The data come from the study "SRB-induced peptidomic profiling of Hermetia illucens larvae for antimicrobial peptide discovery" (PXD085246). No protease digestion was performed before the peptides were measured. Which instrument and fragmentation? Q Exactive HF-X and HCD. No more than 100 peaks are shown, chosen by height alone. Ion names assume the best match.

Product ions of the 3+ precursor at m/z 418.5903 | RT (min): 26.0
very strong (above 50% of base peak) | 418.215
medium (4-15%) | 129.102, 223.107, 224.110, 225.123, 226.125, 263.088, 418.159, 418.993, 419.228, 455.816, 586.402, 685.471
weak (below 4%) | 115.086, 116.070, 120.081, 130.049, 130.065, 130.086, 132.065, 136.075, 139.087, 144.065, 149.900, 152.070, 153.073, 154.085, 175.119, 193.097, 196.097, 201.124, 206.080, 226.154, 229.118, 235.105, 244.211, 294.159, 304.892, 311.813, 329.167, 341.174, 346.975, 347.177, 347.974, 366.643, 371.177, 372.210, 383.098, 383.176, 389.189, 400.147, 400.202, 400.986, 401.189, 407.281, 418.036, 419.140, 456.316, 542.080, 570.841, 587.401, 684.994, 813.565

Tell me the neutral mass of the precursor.
The neutral mass is 1252.749 Da, from (m/z − 1.00728) × 3.

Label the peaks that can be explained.
175.119 [y1 +R], 586.402 [y5], 685.471 [y6 +V], 813.565 [y7 +K], 455.816 [y8^2+ +P], 570.841 [y10^2+ +DD], 229.118 [b2 +LD], 201.124 [a2], 456.316 [y8^2+ iso1], 587.401 [y5 iso1]

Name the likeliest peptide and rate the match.
- LDDPKVAKVLR: almost certain, 99%

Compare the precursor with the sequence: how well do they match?
The theoretical value, m/z 418.5907, yields a relative error of -1.0 ppm.